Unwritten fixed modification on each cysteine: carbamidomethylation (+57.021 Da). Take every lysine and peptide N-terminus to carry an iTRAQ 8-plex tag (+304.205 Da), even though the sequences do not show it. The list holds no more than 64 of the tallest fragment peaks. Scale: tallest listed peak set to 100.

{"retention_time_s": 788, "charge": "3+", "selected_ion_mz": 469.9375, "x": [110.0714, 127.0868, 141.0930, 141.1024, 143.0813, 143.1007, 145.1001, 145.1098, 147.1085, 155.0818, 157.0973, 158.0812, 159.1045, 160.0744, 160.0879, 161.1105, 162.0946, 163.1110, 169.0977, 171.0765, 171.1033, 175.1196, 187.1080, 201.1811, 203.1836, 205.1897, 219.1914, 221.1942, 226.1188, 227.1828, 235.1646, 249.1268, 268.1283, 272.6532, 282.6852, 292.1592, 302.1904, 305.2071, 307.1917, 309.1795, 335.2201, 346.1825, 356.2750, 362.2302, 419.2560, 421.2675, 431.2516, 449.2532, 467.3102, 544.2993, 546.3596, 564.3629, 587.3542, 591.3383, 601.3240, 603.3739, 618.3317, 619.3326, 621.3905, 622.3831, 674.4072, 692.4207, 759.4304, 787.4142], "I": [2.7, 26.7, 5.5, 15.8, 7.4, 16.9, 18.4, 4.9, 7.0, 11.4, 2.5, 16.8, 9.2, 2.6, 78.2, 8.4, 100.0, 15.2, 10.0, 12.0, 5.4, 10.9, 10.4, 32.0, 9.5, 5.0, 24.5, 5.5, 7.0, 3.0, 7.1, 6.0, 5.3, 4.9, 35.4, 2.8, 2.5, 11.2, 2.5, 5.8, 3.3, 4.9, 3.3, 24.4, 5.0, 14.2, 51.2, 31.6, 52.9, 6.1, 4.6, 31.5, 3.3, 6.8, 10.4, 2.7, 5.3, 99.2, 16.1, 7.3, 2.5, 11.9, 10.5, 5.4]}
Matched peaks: {"y2 +P[+15.9949]K": 564.36, "y2 2+": 282.69, "y3 +G": 621.39, "y4 +A": 692.42, "b1 +G": 362.23, "b4 +SP[+15.9949]G": 619.33, "b6 +PA": 787.41, "y3-H2O": 603.37, "y4-H2O": 674.41, "b2-H2O": 431.25, "b3-H2O": 544.30, "b4-H2O": 601.32, "a2": 421.27, "a4": 591.34, "a6": 759.43, "internal-GPA": 226.12, "internal-P[+15.9949]GP": 268.13}
Putative peptide: GSP[+15.9949]GPAGP[+15.9949]K 0.55
Observed mass: 1406.791 Da

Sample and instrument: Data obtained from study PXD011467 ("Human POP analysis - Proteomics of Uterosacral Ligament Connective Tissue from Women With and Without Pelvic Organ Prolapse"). Species: Homo sapiens. The digesting enzyme was trypsin. The instrument was Q Exactive.